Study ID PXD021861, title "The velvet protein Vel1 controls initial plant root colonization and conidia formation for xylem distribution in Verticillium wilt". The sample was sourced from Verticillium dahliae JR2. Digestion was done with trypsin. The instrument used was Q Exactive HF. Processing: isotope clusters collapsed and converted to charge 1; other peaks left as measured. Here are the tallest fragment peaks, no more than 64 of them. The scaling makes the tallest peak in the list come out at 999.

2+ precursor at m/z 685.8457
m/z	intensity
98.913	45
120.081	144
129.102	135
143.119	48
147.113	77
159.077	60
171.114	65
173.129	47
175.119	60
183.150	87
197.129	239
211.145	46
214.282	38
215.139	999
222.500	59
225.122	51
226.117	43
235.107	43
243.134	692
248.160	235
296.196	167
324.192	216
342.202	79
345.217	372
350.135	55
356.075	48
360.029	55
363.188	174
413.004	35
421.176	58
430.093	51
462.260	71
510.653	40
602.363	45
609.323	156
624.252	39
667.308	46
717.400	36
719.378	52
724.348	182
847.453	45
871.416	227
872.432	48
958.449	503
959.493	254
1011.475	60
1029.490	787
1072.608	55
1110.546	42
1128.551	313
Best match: ELVASFDFVDTK (prob. 99%)
Modified residues: none
Calculated monoisotopic mass: 1369.6765 Da
Bond coverage: 10 of 11
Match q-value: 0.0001
Measured neutral mass: 1369.677 Da
Assignments:
a(2)	215.139
y(9)	1029.490
b(2)	243.134
y(8)	958.449
y(10)	1128.551
y(2)	248.160
y(7)	871.416
b(3)-18	324.192
y(6)	724.348
y(3)	363.188
y(5)	609.323
immonium F	120.081
y(1)-18	129.102
b(3)	342.202
y(1)	147.113
y(4)	462.260
internal-VA	171.114
internal-AS	159.077
y(9)-18	1011.475
internal-SFD	350.135
b(2)-18	225.122
internal-VA-28	143.119
internal-SF	235.107
y(10)-18	1110.546